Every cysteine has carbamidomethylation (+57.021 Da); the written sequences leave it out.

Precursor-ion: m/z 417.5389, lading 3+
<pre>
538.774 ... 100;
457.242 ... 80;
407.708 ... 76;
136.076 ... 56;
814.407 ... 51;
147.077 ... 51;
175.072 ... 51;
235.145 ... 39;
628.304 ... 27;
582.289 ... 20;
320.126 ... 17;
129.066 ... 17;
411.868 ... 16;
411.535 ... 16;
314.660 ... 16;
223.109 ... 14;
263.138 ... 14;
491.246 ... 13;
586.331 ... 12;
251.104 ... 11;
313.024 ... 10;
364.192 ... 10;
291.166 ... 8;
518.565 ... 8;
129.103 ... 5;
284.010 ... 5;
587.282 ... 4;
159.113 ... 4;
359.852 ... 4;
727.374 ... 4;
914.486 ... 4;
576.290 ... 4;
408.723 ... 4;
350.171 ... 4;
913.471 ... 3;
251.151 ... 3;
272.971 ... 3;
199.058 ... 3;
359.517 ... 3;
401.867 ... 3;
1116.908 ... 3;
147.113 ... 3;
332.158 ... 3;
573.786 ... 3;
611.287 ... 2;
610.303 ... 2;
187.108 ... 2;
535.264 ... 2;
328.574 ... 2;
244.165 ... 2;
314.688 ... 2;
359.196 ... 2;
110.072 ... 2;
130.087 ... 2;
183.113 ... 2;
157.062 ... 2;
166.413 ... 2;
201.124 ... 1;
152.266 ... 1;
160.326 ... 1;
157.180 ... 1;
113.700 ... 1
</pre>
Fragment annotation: 147.113 (y1), 291.166 (y3), 491.246 (y5), 628.304 (y6), 314.660 (y6++), 727.374 (y7), 364.192 (y7++), 814.407 (y8), 407.708 (y8++), 913.471 (y9), 457.242 (y9++), 538.774 (y10++), 359.517 (y10+++), 582.289 (y11++), 175.072 (b2), 129.103 (y1-H2O), 130.087 (y1-NH3), 187.108 (y2-NH3), 610.303 (y6-H2O), 611.287 (y6-NH3), 157.062 (b2-H2O), 320.126 (b3-H2O), 147.077 (a2), 411.535 (p-H2O+++), 411.868 (p-NH3+++), 223.109 (internal SY-CO), 235.145 (internal YV-CO), 251.104 (internal SY), 263.138 (internal YV), 332.158 (internal SYV-H2O), 350.171 (internal SYV), 110.072 (Imm-H), 136.076 (Imm-Y)
Sequence: SSYVSVHAESGK, probability 0.99
Modified residues: none | Formula: C53H83N15O20 | Mass error: +0.8 ppm | Intensity explained: 86% | Observed mass: 1249.595 Da

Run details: Sample source (organism): Homo sapiens. Spectra were acquired by HCD fragmentation.